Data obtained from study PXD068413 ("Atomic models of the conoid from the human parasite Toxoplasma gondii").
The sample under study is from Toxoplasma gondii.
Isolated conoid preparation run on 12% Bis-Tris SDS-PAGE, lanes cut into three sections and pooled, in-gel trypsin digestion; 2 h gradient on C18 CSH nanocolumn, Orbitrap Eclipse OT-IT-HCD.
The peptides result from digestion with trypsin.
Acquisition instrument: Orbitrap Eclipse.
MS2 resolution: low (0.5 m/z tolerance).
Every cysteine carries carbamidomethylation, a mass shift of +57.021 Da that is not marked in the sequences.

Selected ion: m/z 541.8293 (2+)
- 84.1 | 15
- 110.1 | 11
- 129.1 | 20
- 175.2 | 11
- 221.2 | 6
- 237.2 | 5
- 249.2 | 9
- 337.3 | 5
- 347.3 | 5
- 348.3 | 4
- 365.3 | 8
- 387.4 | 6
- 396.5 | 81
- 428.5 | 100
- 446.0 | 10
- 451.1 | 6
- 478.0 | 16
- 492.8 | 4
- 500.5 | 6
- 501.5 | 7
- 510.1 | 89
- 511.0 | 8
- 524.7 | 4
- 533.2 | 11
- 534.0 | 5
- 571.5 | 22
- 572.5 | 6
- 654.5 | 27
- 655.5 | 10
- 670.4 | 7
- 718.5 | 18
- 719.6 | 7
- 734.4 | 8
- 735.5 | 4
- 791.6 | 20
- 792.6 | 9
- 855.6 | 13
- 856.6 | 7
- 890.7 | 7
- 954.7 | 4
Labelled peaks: [(110.1, "H immonium"), (175.2, "y1"), (337.3, "a3"), (347.3, "b3-H2O"), (365.3, "b3"), (387.4, "y3"), (396.5, "b7-H2O^2"), (428.5, "y7^2"), (446.0, "b8-H2O^2"), (478.0, "y8^2"), (500.5, "y4"), (533.2, "prec-H2O^2"), (571.5, "y5"), (572.5, "y5 M+1"), (718.5, "y6"), (719.6, "y6 M+1"), (791.6, "b7-H2O"), (792.6, "b7-H2O M+1"), (855.6, "y7"), (856.6, "y7 M+1"), (890.7, "b8-H2O"), (954.7, "y8")]
Call: KVHM(ox)AIIVR
Certainty: very high
PTMs: oxidation on M4; Theoretical neutral mass: 1081.6430 Da; Bond coverage: 7 of 8; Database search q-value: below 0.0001; Source protein: Ribosomal protein RPL23 (RPL23, A0A125YJR7); Position in protein: 74-82; Species: Toxoplasma gondii; Order not shown by the fragments: I7-V8